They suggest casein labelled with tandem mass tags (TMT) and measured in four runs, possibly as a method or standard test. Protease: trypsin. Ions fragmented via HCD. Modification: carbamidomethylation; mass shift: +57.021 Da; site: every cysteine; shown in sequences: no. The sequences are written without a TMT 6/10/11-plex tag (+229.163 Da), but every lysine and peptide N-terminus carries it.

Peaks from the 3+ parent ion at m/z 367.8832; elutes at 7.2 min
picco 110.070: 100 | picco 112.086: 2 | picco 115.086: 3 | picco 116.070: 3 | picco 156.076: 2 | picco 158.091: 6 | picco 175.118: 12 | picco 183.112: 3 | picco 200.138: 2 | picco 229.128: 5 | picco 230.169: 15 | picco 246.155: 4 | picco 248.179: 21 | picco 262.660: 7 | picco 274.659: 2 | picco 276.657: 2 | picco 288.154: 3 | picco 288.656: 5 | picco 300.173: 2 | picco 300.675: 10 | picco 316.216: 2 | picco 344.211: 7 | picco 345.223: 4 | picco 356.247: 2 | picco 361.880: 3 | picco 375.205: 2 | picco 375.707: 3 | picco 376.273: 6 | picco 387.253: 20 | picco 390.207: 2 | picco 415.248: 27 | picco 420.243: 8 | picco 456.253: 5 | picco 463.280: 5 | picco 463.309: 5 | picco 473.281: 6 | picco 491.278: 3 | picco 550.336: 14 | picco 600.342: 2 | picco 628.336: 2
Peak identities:
  110.070 Imm-H
  230.169 intact tag
  276.657 b4(2+)
  316.216 a2
  344.211 b2
  361.880 precursor-H2O(3+)
  376.273 y1
  387.253 a3
  415.248 b3
  463.309 y2
  550.336 y3
Leading candidate: GGAHSSK
Probability correct: 95%
Alternative assignments: none
Modifications: only the fixed ones | Cleavages seen: 5 of 6 | Observed mass: 1100.628 Da